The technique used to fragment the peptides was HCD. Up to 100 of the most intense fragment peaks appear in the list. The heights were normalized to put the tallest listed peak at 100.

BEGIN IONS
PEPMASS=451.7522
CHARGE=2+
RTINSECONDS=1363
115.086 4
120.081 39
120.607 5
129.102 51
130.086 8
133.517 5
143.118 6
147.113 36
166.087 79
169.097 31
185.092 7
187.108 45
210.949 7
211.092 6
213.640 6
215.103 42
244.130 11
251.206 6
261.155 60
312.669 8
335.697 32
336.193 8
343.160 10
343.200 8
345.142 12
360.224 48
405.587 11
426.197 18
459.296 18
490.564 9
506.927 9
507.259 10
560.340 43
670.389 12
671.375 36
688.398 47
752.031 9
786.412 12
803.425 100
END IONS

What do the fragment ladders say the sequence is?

The precursor at m/z 451.7522, charge 2+, has a neutral mass of 901.490 Da.

The y-ion series, read from the C-terminus, with a start of 19.018 (water plus a proton):
y1 147.113: +128.095 = K
y2 261.155: +114.042 = N
y3 360.224: +99.069 = V
y4 459.296: +99.072 = V
y5 560.340: +101.044 = T
y6 688.398: +128.058 = Q
y7 803.425: +115.027 = D
Last y ion to MH+: 99.07 = V

b series read N-terminus first; origin at a proton (1.007):
b2 215.103: +214.096 = perhaps D + V (order unknown)
b3 343.160: +128.057 = Q

The match is VDQTVVNK (calculated mass 901.487 Da).

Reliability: confident
Fragment matches: y1-H2O at 129.102 | y1-NH3 at 130.086 | y1 at 147.113 | a2 at 187.108 | b2 at 215.103 | y2-NH3 at 244.130 | y2 at 261.155 | y6-H2O++ at 335.697 | y6-NH3++ at 336.193 | b3 at 343.160 | y3-NH3 at 343.200 | internal DQT at 345.142 | y3 at 360.224 | b4-H2O at 426.197 | y4 at 459.296 | y5 at 560.340 | y6-H2O at 670.389 | y6-NH3 at 671.375 | y6 at 688.398 | y7 at 803.425